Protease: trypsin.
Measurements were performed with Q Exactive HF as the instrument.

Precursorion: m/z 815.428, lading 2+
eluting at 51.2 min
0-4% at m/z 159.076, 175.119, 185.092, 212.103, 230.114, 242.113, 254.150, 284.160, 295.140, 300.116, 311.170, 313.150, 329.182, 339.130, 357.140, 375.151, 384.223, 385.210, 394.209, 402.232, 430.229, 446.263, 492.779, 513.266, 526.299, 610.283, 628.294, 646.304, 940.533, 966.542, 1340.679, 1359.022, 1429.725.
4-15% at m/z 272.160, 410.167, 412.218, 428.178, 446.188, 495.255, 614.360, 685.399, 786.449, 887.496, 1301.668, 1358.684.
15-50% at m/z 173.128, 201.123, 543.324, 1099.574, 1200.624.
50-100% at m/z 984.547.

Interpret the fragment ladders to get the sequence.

With m/z 815.428 and charge 2+, the precursor has a neutral mass of 1628.841 Da.

y fragments, read from the C-terminus, starting with one water and one proton (19.018):
y1 175.119: +156.101 = R
y? 543.324: +368.205 = an unresolved gap
y? 614.360: +71.036 = A
y? 685.399: +71.039 = A
y? 786.449: +101.050 = T
y? 887.496: +101.047 = T
y? 984.547: +97.051 = P
y? 1099.574: +115.027 = D
y? 1200.624: +101.050 = T
y? 1301.668: +101.044 = T
y? 1358.684: +57.016 = G
y? 1429.725: +71.041 = A
The last y ion falls 200.12 short of MH+, which corresponds to a gap that may be L/I + S, or T + V (this step gives no order)

The b series goes from the N-terminus, and its starting value is a proton (1.007):
b2 201.123: +200.116 = a gap that may be L/I + S, or T + V (this step gives no order)
b3 272.160: +71.037 = A
b4 329.182: +57.022 = G
b5 430.229: +101.047 = T
b7 646.304: +216.075 = a gap that may be D + T, or E + S (this step gives no order)

Result: <gap 200.116>AGTTDPTTAA<gap 368.205>R, incomplete where a mass is shown.

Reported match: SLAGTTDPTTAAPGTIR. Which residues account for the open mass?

- SL: calculated 200.116, observed 200.116
- PGTI: calculated 368.206, observed 368.205
Calculated mass 1628.837 Da; observed 1628.841 Da.

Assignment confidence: 99%
Fragment assignments:
  159.076 int. GT
  173.128 a2
  175.119 y1
  201.123 b2
  212.103 int. AGT-18
  230.114 int. AGT
  254.150 b3-18
  272.160 b3
  311.170 b4-18
  329.182 b4
  375.151 int. GTTD
  385.210 y8-17^2+
  402.232 a5
  412.218 b5-18
  430.229 b5
  492.779 y10^2+
  513.266 b6-18
  526.299 y5-17
  543.324 y5
  614.360 y6
  628.294 b7-18
  646.304 b7
  685.399 y7
  786.449 y8
  887.496 y9
  966.542 y10-18
  984.547 y10
  1099.574 y11
  1200.624 y12
  1301.668 y13
  1340.679 y14-18
  1358.684 y14
  1429.725 y15